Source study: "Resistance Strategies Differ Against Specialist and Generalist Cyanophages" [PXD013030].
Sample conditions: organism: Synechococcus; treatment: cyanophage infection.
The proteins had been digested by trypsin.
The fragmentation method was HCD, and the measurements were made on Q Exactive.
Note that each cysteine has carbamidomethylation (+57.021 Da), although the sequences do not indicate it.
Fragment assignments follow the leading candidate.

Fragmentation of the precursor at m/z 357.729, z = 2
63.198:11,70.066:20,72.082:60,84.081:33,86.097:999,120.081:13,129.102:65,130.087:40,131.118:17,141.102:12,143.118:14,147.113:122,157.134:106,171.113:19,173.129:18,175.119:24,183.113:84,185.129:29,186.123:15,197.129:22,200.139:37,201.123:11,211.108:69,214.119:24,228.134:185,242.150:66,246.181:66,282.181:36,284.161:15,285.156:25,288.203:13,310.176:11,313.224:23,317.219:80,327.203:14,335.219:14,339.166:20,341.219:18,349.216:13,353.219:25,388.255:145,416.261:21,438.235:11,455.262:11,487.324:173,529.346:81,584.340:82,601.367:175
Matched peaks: 86.097 -> L/I immonium, 228.134 -> b2, 601.367 -> y6, 487.324 -> y5, 388.255 -> y4, 147.113 -> y1, 584.340 -> y6-NH3, 317.219 -> y3, 211.108 -> b2-NH3, 246.181 -> y2, 242.150 -> internal VAA, 129.102 -> y1-H2O, 72.082 -> V immonium, 130.087 -> y1-NH3, 200.139 -> a2, 84.081 -> K-NH3 immonium, 285.156 -> internal NVA, 214.119 -> internal NV, 171.113 -> internal VA, 341.219 -> internal VAAV, 186.123 -> internal NV-CO, 327.203 -> b3, 143.118 -> internal VA-CO, 349.216 -> precursor-NH3²⁺, 310.176 -> b3-NH3
Putative peptide: LNVAAVK, 0.99
Share of listed intensity explained: 80%; Specificity: one end was not made by the enzyme; Order not shown by the fragments: none